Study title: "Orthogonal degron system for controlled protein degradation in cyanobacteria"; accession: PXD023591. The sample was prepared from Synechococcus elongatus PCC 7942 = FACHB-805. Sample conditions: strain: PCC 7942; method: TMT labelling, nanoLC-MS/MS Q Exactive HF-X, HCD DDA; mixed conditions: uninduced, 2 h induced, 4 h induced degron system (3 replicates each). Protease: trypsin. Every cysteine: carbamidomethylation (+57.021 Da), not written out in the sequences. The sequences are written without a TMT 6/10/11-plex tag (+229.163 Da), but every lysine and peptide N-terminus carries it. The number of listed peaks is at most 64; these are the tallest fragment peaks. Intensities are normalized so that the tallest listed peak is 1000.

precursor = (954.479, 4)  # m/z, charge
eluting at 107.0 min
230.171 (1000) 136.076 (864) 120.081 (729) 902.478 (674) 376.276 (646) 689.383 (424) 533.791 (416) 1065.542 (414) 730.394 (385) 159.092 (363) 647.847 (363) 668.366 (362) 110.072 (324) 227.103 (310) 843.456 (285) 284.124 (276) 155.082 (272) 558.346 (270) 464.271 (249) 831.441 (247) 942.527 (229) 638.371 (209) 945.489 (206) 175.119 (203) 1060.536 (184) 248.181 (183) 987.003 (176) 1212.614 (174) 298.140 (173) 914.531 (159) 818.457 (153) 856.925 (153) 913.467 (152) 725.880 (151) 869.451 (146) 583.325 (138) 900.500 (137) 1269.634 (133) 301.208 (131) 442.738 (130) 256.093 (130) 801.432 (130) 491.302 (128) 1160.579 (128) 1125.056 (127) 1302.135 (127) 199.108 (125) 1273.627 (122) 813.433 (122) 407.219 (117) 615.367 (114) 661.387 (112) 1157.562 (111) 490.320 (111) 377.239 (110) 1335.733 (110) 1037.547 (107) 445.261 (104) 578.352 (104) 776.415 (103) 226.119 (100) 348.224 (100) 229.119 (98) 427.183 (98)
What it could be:
1) ASGIGDTAYFGPEAEFFIFDDVRFDQAENK | very high
Chemical formula: C169[13C]8H254N38[15N]2O54
Explained intensity: 64%
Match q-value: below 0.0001
Residues whose order the peaks leave open: S2-G3, P12-E13, F19-D20, V22-D25, Q26-E28
Annotation:
mz,ion
376.276,y1
490.320,y2
818.457,y5
1335.733,y9
668.366,y9++
725.880,y10++
856.925,y12++
913.467,y13++
987.003,y14++
1060.536,y15++
1125.056,y16++
1160.579,y17++
1273.627,y19++
1302.135,y20++
301.208,b1
445.261,b3
558.346,b4
615.367,b5
730.394,b6
831.441,b7
902.478,b8
1065.542,b9
1212.614,b10
1269.634,b11
801.432,y5-NH3
813.433,b7-H2O
1037.547,a9
155.082,int. GP
199.108,int. PE-CO
227.103,int. PE
284.124,int. GPE
298.140,int. PEA
427.183,int. PEAE
120.081,imm F
136.076,imm Y
230.171,tag ion